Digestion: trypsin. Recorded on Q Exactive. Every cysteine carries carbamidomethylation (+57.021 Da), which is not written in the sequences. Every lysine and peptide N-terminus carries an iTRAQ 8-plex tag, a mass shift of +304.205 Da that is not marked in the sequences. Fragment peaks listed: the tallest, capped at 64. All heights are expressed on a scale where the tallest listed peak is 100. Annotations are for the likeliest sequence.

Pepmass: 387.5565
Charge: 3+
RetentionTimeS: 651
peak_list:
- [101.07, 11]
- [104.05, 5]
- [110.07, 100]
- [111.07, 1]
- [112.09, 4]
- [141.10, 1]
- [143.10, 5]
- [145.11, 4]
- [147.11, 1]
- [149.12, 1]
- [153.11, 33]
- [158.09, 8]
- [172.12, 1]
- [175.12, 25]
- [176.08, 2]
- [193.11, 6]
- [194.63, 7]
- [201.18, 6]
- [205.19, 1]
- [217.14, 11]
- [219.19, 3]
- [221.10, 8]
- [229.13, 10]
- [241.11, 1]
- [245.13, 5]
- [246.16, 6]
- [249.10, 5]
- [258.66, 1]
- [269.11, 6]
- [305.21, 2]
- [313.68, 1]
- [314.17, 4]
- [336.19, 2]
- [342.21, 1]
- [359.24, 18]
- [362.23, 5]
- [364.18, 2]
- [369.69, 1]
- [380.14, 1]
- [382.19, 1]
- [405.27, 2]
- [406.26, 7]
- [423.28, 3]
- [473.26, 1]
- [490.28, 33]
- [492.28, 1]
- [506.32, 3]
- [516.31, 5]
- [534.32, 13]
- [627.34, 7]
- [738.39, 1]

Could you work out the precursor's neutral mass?
Result 1159.648 Da; calc: (m/z − 1.00728) × 3.

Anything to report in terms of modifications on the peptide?
No, there is none to report.

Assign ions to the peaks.
mz,ion
175.12,y1 +R
246.16,y2 +A
359.24,y3 +I
490.28,y4 +M
627.34,y5 +H
314.17,y5^2+
406.26,b1 +T
534.32,b2 +Q
336.19,b3^2+ +H
158.09,y1-17
229.13,y2-17
342.21,y3-17
473.26,y4-17
369.69,y6-17^2+
516.31,b2-18
506.32,a2
217.14,internal-MI-28
241.11,internal-HM-28
245.13,internal-MI
269.11,internal-HM
382.19,internal-HMI
101.07,Q immonium
104.05,M immonium
110.07,H immonium
112.09,R-17 immonium

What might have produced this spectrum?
{"TQHMIAR": "90%"}

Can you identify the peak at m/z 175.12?
It is y1 at m/z 175.12: the last residue (R), charge 1+.

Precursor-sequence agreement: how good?
The calculated m/z equals 387.5552; accordingly, the error equals +3.3 ppm.

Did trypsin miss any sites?
Missed cleavages: none.